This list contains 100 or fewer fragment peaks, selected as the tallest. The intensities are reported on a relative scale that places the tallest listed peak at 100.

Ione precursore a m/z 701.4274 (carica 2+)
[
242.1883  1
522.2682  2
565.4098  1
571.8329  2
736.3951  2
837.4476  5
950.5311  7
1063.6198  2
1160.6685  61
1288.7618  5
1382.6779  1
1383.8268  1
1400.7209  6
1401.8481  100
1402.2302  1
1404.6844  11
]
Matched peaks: b2 (242.1883); y4 (522.2682); b5 (565.4098); y9-H2O(2+) (571.8329); y5 (736.3951); y6 (837.4476); y7 (950.5311); y8 (1063.6198); y9 (1160.6685); y10 (1288.7618); precursor (1401.8481)
Proposed peptide: LKPILTK(hib)YSPR, probable
Mods: hydroxyisobutyrylation on K7
Chemical formula: C66H112N16O17
Calculated mass: 1400.8391 Da
Matched intensity: 90%
Protein match: Neprilysin (Mme, Q61391)
Residues: 355-365
Protein's organism: Mus musculus

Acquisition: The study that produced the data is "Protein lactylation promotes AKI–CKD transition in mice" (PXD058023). Sample source (organism): Mus musculus. The sample: material: kidney. The peptides result from digestion with trypsin. Instrument used: timsTOF Pro. These are deconvoluted peaks, so an ion of higher charge, the precursor included, can appear at its 1+ m/z.